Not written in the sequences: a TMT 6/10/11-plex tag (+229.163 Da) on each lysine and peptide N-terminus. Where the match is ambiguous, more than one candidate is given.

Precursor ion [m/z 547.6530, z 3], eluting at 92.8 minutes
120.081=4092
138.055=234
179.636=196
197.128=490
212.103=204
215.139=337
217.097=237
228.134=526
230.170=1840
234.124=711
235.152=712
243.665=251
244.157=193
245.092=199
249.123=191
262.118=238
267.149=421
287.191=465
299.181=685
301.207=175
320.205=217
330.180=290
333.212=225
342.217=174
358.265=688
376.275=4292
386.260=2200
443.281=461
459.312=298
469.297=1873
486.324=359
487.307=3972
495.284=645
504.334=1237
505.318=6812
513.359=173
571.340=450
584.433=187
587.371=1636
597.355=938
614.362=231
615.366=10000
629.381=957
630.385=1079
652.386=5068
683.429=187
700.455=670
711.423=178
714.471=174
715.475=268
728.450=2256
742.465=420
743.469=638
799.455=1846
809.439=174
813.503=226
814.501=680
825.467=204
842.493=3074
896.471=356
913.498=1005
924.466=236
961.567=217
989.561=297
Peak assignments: y1 (376.275), y2 (505.318), y3 (652.386), y4 (799.455), y5 (913.498), b1 (287.191), b2 (386.260), b3 (487.307), b4 (615.366), b5 (728.450), b6 (842.493), b7 (989.561), y2-H2O(2+) (244.157), y5-NH3 (896.471), b3-H2O (469.297), b4-H2O (597.355), b5-NH3 (711.423), b6-NH3 (825.467), a2 (358.265), a3 (459.312), a4 (587.371), a5 (700.455), a6 (814.501), a7 (961.567), internal-IN (228.134), internal-NF-CO (234.124), internal-NF (262.118), imm F (120.081), tag ion (230.170)
Proposed sequence: GVTQINFFEK, 0.99
Precursor mass error: +2.0 ppm
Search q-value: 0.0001
Precursor neutral mass: 1639.937 Da
Stretches of unproven order: none

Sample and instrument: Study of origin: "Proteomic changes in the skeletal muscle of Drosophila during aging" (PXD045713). Derived from Drosophila melanogaster. Sample details: run type: fraction series; strain: w1118; material: thorax (skeletal muscle), male; mixed conditions: age 1 week and 8 weeks; fraction: 6. Peptides were produced with trypsin as the protease. Measured on Orbitrap Fusion (HCD).